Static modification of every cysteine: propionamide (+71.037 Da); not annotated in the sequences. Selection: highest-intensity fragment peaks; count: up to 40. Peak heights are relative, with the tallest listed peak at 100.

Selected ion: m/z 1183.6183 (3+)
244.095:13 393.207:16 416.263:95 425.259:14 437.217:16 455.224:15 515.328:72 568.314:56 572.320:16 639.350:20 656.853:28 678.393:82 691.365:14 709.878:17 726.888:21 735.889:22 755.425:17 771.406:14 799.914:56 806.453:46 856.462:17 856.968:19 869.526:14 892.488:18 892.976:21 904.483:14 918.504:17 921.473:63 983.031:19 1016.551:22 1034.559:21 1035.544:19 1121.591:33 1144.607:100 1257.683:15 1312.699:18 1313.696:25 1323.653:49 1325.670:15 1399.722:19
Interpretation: no reliable match
Precursor neutral mass: 3547.833 Da

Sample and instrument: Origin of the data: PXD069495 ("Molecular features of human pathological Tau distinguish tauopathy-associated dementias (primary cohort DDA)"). The sample was taken from Homo sapiens. The sample: material: cerebral cortex; clinical group: chronic traumatic encephalopathy; extract: sarkosyl-insoluble fraction. The protease used was trypsin. The mass spectrometer was timsTOF Pro.